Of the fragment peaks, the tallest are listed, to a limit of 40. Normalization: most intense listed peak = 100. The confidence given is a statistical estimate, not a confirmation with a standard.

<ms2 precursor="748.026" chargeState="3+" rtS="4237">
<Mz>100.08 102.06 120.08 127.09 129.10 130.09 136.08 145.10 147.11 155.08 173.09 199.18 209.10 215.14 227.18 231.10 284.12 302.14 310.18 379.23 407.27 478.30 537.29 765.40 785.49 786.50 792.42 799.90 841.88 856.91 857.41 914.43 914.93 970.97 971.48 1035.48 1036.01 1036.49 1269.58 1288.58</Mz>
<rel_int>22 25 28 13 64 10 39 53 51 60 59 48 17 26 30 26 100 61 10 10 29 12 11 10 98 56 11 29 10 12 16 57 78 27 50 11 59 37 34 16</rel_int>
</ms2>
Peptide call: ATEIDDYC[Carbamidomethyl]HSHQPPIAFIK
Estimated confidence: 90%
Modifications: carbamidomethylation on C8
Formula: C100H148N26O31S
Residues the ladder does not order: A1-T2, D6-Q12, P13-I15, F17-I18
Interpreted peaks: 284.12 = b3-H2O, 785.49 = y7, 914.93 = y15²⁺ 13C, 129.10 = y1-H2O, 302.14 = b3, 155.08 = b2-H2O, 173.09 = b2, 914.43 = y15²⁺, 145.10 = a2, 147.11 = y1, 971.48 = y16²⁺ 13C, 136.08 = immonium Y, 407.27 = y3, 120.08 = immonium F, 970.97 = y16²⁺, 231.10 = internal TE, 102.06 = immonium E, 857.41 = y14²⁺ 13C, 856.91 = y14²⁺, 478.30 = y4, 1035.48 = y17²⁺, 130.09 = y1-NH3, 379.23 = internal PPIA

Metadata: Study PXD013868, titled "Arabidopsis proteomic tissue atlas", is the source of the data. The sample was taken from Arabidopsis thaliana. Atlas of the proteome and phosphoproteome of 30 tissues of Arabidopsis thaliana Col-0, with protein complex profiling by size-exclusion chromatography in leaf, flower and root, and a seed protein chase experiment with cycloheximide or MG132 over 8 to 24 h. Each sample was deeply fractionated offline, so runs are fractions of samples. Experimental condition: strain: Columbia-0; genotype: wild type. Cleaved with trypsin. The spectra come from Q Exactive HF, and fragmentation was by HCD.